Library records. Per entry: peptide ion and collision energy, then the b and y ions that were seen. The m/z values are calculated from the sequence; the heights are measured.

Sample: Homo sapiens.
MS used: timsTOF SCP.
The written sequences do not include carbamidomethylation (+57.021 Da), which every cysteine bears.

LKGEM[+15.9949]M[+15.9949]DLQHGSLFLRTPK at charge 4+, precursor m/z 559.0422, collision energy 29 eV
244.166 [46] "y2", 345.213 [41] "y3", 428.250 [45] "b4", 475.720 [60] "b8^2+", 501.314 [40] "y4", 509.806 [51] "y9^2+", 578.335 [99] "y10^2+", 614.398 [56] "y5", 642.365 [100] "y11^2+", 756.420 [30] "y13^2+"
761.467 [37] "y6", 837.348 [41] "b7", 874.551 [34] "y7", 903.456 [45] "y15^2+", 1018.604 [37] "y9"

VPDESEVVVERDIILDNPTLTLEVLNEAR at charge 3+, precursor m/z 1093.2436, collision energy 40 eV
375.199 [44] "y3", 489.242 [58] "y4", 579.330 [65] "y10^2+", 602.326 [81] "y5", 678.380 [100] "y12^2+", 701.394 [42] "y6", 830.437 [20] "y7", 855.409 [51] "b8", 961.989 [35] "b17^2+", 1044.568 [61] "y9"
1168.105 [60] "b21^2+"

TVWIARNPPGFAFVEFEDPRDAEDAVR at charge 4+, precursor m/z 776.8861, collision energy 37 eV
345.224 [33] "y3", 387.203 [69] "b3", 460.251 [55] "y4", 514.760 [100] "y9^2+", 518.290 [74] "b9^2+", 572.273 [50] "y10^2+", 710.329 [69] "y12^2+", 729.388 [82] "b13^2+", 774.850 [84] "y13^2+", 775.358 [46] "y7"
824.384 [78] "y14^2+", 841.468 [57] "b7", 897.918 [89] "y15^2+", 1035.482 [60] "y18^2+", 1035.573 [20] "b9", 1084.008 [52] "y19^2+", 1092.595 [33] "b10"

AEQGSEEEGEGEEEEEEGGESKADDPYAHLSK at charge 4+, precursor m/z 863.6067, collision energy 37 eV
329.146 [91] "b3", 386.167 [49] "b4", 408.224 [100] "y7^2+", 465.738 [84] "y8^2+", 718.388 [91] "y6", 731.284 [58] "b7", 787.876 [79] "y15^2+", 815.441 [41] "y7", 852.397 [79] "y16^2+", 860.327 [81] "b8"
916.919 [84] "y17^2+", 917.348 [51] "b9", 981.440 [59] "y18^2+", 1045.495 [34] "y9", 1045.961 [68] "y19^2+", 1046.391 [54] "b10", 1103.412 [40] "b11"

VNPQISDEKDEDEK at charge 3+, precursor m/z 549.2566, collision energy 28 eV
276.155 [100] "y2", 382.177 [93] "y6^2+", 391.182 [53] "y3", 446.698 [73] "y7^2+", 520.225 [82] "y4", 547.728 [19] "y9^2+", 604.270 [94] "y10^2+", 635.252 [61] "y5", 668.299 [18] "y11^2+", 716.826 [62] "y12^2+"
763.347 [54] "y6", 773.847 [73] "y13^2+"

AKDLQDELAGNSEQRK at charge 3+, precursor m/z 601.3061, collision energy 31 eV
303.214 [35] "y2", 315.166 [50] "b3", 324.177 [49] "y5^2+", 400.693 [36] "b7^2+", 409.709 [55] "y7^2+", 428.250 [50] "b4", 431.272 [29] "y3", 445.228 [31] "y8^2+", 457.235 [42] "b8^2+", 556.309 [8] "b5"
560.315 [24] "y4", 566.291 [67] "y10^2+", 621.802 [35] "b12^2+", 623.805 [35] "y11^2+", 647.347 [25] "y5", 671.336 [18] "b6", 687.834 [79] "y12^2+", 744.376 [33] "y13^2+", 761.390 [41] "y6", 800.378 [34] "b7"
801.890 [100] "y14^2+", 818.411 [40] "y7", 889.449 [38] "y8", 913.463 [11] "b8", 984.500 [30] "b9", 1002.533 [40] "y9", 1041.521 [23] "b10"

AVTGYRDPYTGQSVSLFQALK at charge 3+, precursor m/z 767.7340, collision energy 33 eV
272.160 [37] "b3", 331.234 [35] "y3", 360.226 [35] "y6^2+", 382.190 [45] "b7^2+", 459.293 [15] "y4", 512.248 [35] "b9^2+", 562.772 [34] "b10^2+", 589.332 [39] "y11^2+", 606.361 [15] "y5", 648.346 [18] "b6"
655.312 [27] "b12^2+", 698.828 [43] "b13^2+", 719.445 [7] "y6", 748.362 [3] "b14^2+", 763.373 [19] "b7", 769.914 [19] "y14^2+", 791.878 [24] "b15^2+", 806.477 [100] "y7", 860.426 [16] "b8", 905.478 [31] "y16^2+"
905.545 [21] "y8", 992.578 [25] "y9", 1023.489 [34] "b9", 1066.045 [34] "y19^2+", 1124.537 [17] "b10", 1177.658 [8] "y11", 1181.559 [6] "b11", 1278.705 [11] "y12"